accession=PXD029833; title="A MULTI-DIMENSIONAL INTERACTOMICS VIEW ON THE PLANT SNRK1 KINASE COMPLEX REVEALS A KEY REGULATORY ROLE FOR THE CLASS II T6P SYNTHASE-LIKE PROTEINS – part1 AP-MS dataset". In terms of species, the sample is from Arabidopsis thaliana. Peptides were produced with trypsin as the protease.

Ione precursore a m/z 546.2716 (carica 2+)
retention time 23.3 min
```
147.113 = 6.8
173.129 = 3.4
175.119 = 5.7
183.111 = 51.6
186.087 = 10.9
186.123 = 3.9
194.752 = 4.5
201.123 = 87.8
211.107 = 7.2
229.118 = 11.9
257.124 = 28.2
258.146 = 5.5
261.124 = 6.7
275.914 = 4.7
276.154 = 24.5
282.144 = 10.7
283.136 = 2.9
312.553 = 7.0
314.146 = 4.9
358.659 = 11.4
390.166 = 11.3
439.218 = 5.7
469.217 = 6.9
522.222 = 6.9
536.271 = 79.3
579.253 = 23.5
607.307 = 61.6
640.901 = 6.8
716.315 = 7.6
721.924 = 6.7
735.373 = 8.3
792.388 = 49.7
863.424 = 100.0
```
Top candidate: EVAGQAPYEK [0.99]
Mods: none
Monoisotopic mass: 1090.5295 Da
Mass error: -0.8 ppm
Backbone bonds with an ion: 8 of 9
Order not fixed by the main ion series: E1-V2
Peaks accounted for:
147.113 → y1
276.154 → y2
439.218 → y3
536.271 → y4
607.307 → y5
735.373 → y6
792.388 → y7
863.424 → y8
229.118 → b2
258.146 → y2-H2O
211.107 → b2-H2O
282.144 → b3-H2O
201.123 → a2
186.087 → GQ internal
257.124 → AGQ internal
261.124 → PY internal
390.166 → PYE internal